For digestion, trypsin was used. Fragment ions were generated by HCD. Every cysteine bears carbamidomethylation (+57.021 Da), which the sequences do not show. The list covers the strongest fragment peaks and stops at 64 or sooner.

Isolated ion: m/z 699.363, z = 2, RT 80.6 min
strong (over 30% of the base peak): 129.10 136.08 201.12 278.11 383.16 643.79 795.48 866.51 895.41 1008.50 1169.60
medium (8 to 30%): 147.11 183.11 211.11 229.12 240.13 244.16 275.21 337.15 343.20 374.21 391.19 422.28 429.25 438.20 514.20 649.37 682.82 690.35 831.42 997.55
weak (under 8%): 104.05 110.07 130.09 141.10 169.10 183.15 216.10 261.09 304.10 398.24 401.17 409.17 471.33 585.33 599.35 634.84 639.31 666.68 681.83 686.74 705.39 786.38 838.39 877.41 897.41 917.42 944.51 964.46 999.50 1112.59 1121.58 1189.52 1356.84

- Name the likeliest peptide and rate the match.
  EVGDMAPIYFKK, confident

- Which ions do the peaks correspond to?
  m/z 795.48: y6+
m/z 201.12: a2+
m/z 1169.60: y10+
m/z 383.16: b4-H2O+
m/z 129.10: y1-H2O+
m/z 866.51: y7+
m/z 136.08: immonium Y
m/z 211.11: b2-H2O+
m/z 690.35: parent-H2O++
m/z 997.55: y8+
m/z 422.28: y3+
m/z 147.11: y1+
m/z 514.20: b5-H2O+
m/z 229.12: b2+
m/z 649.37: int. PIYFK
m/z 275.21: y2+
m/z 374.21: int. PIY
m/z 169.10: int. AP
m/z 398.24: y6++
m/z 585.33: y4+
m/z 104.05: immonium M
m/z 130.09: y1-NH3+
m/z 1112.59: y9+
m/z 141.10: int. AP-CO
m/z 304.10: int. GDM
m/z 401.17: b4+
m/z 634.84: y11++

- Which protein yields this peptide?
  CWF19-like protein 2 (CWF19L2, Q2TBE0), residues 776 to 787.

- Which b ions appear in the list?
  b2 and b4.

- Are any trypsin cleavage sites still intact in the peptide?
  Yes, 1; the enzyme did not cut after K11.